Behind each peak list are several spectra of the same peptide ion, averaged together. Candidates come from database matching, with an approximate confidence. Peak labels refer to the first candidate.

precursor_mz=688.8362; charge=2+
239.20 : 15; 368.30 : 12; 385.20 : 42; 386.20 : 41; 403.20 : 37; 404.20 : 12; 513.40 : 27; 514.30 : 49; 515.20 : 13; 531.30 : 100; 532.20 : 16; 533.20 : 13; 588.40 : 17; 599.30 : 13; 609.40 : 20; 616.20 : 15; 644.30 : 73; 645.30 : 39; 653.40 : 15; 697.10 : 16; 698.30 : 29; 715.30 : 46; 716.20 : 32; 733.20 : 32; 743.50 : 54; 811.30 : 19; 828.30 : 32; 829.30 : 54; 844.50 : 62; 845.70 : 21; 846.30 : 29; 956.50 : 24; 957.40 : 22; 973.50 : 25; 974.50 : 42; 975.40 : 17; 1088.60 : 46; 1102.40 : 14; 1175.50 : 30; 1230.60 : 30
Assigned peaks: y3 at 403.20, y4 at 531.30, y5 at 644.30, y6 at 743.50, y7 at 844.50, y8 at 973.50, y9 at 1088.60, y10 at 1175.50, y10 2+ at 588.40, b7 at 733.20, b8 at 846.30, b9 at 974.50, b10 at 1102.40, b11 at 1230.60, y3-H2O at 385.20, y4-H2O at 513.40, b6-H2O at 616.20, b7-H2O at 715.30, b8-H2O at 828.30, b9-H2O or y8-NH3 at 956.50, y4 M+1 at 532.20, y5 M+1 at 645.30, b9 M+1 at 975.40
Candidate peptides:
1. NSSDETVLQQQK 0.99
Modifications: none | Calculated monoisotopic mass: 1375.6579 Da | Explained intensity: 68% | Bonds covered: 10 of 11 | From protein: Exportin-1 (xpo1, P14068) | Residues: 101-112

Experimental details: The analysed material came from Schizosaccharomyces pombe. For these spectra the fragmentation method was CID. Fragments were measured at unit resolution, so match them within 0.5 m/z.